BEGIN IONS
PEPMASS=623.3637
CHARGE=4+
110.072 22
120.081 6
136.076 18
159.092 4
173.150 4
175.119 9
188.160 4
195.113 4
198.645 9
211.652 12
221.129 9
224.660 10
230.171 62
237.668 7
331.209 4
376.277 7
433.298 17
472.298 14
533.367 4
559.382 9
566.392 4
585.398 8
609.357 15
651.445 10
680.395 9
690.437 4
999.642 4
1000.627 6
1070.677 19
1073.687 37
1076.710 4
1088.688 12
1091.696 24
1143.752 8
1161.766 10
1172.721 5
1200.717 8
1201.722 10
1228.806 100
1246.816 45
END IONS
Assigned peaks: {"376.277": "y(1)", "433.298": "y(2)", "690.437": "y(5)", "472.298": "b(2)", "609.357": "b(3)", "680.395": "b(4)", "1200.717": "b(6)", "1172.721": "a(6)", "110.072": "imm(H)", "120.081": "imm(F)", "136.076": "imm(Y)", "230.171": "whole tag", "1201.722": "b(6) isotope"}
Peptide: [TMT6plex]-LEHAYK[TMT6plex]PVQFEGSLGK[TMT6plex] [0.90]
Modifications: a TMT 6/10/11-plex tag on the N-terminus, a TMT 6/10/11-plex tag on K6 and a TMT 6/10/11-plex tag on K16; Formula: C107[13C]12H187N24[15N]3O30; Calculated monoisotopic mass: 2489.4251 Da; Error: +0.2 ppm; Share of listed intensity explained: 34%; Bond coverage: 7 of 15; Species: Homo sapiens; Measured neutral mass: 2489.426 Da

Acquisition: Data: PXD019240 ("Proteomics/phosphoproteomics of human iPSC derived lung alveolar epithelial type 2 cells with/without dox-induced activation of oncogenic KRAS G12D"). Sample source (organism): Homo sapiens. Conditions of this sample: strain: iPSC line with NKX2-1 GFP and SFTPC tdTomato reporters; material: iPSC-derived alveolar epithelial type 2 cells; genotype: doxycycline-inducible KRAS G12D in AAVS1; extract: whole proteome; tmt mix: doxycycline vs vehicle. Digestion enzyme: trypsin. Mass spectrometer used: Q Exactive HF-X. These are deconvoluted peaks, so an ion of higher charge, the precursor included, can appear at its 1+ m/z.